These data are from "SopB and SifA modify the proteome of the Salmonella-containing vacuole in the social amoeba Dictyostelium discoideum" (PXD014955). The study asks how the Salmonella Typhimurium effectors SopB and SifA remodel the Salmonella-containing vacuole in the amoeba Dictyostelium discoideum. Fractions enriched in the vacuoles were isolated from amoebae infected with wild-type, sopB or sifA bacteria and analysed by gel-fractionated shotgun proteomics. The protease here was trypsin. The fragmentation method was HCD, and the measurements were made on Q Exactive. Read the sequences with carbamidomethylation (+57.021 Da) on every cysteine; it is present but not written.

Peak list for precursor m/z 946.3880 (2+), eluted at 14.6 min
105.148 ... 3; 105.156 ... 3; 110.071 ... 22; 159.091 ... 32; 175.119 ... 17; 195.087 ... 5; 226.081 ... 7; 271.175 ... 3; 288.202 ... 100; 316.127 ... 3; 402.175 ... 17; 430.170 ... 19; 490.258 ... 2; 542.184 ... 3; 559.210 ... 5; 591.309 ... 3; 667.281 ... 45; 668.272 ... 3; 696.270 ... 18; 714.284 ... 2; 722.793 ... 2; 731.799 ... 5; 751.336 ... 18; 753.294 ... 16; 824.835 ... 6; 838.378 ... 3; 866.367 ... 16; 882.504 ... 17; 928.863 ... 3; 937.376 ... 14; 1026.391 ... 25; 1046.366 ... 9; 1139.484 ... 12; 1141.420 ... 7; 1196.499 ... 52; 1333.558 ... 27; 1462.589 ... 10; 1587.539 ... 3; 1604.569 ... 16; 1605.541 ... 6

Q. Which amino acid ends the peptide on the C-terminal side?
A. Arginine, written R.

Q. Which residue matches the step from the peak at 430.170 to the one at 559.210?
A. Gap of 129.040 observed, consistent with residue mass 129.043 for glutamate (E).

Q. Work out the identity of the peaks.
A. 110.071 imm H, 159.091 imm W, 175.119 y1, 195.087 internal-HG, 226.081 b2-H2O, 271.175 y2-NH3, 288.202 y2, 316.127 internal-WE, 402.175 a3, 430.170 b3, 490.258 y4, 542.184 b4-NH3, 559.210 b4, 591.309 y5, 667.281 y11 2+, 668.272 a5, 696.270 b5, 722.793 y12-H2O 2+, 731.799 y12 2+, 751.336 y6, 753.294 b6, 824.835 y13 2+, 838.378 a7, 866.367 b7, 937.376 precursor-H2O 2+, 1026.391 b8, 1139.484 y9, 1141.420 b9, 1196.499 y10, 1333.558 y11, 1462.589 y12, 1587.539 b13-NH3, 1604.569 b13

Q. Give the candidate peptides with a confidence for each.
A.
#1 [+42.0106]-SNWEHGLCDCTSDIR (prob. 99%)

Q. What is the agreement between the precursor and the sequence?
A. Using the theoretical m/z of 946.3885, one obtains an error of -0.6 ppm.

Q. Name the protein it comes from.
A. Uncharacterized protein (DDB_G0275243, Q554H6, Dictyostelium discoideum), residues 2 to 16 (shared; other genes: 1).

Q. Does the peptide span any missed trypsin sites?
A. No missed cleavages.

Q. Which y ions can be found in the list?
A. y1, y2, y4, y5, y6, y9, y10, y11, y12 and y13.